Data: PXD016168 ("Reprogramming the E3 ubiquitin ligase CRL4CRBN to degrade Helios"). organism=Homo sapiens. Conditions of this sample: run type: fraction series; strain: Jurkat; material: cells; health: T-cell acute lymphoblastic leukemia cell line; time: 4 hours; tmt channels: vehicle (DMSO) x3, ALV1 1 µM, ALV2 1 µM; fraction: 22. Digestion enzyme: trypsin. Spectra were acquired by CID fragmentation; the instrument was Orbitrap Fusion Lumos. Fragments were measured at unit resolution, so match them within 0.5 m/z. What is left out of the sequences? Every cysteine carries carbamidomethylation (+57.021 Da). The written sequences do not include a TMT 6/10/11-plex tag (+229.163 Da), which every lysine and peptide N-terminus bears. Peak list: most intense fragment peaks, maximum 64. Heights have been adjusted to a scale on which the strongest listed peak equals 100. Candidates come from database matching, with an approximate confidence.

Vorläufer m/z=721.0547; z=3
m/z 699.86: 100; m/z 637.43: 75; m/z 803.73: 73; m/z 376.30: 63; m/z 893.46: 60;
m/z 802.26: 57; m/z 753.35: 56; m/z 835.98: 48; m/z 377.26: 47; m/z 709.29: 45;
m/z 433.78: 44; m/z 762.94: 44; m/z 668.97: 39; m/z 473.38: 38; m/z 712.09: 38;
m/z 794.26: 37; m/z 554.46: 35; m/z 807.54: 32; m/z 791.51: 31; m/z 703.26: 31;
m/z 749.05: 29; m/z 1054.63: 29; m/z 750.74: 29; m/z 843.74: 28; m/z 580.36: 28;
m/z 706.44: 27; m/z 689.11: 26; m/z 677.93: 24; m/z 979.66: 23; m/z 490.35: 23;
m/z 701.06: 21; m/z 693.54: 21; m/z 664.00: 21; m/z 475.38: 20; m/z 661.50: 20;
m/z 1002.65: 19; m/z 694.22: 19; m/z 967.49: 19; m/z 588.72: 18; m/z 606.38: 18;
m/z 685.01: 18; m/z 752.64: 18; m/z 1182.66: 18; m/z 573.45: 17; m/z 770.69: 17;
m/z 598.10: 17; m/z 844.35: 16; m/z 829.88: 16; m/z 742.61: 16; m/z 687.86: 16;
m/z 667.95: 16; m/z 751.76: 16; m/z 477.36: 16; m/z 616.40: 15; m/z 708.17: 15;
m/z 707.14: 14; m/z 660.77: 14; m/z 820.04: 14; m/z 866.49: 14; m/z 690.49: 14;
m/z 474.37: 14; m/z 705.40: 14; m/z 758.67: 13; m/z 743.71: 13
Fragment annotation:
m/z 376.30: y1
m/z 580.36: y3
m/z 637.43: y4
m/z 807.54: y6
m/z 967.49: y7
m/z 1054.63: y8
m/z 1182.66: y9
m/z 616.40: b4
m/z 753.35: b5
m/z 866.49: b6
m/z 433.78: b6(2+)
m/z 979.66: b7
m/z 490.35: b7(2+)
m/z 554.46: b8(2+)
m/z 598.10: b9(2+)
m/z 677.93: b10(2+)
m/z 706.44: b11(2+)
m/z 762.94: b12(2+)
m/z 791.51: b13(2+)
m/z 820.04: b14(2+)
m/z 893.46: b15(2+)
m/z 668.97: b10-H2O(2+)
Peptide call: EGISHLIQSCGLGGM[Oxidation]K
Estimated confidence: confident, 99%
PTMs: oxidation on M15
Calculated monoisotopic mass: 2160.1437 Da
Matched intensity: 40%
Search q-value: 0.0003
Protein: Solute carrier family 12 member 6 (SLC12A6, Q9UHW9)
Location: 837-852
Organism: Homo sapiens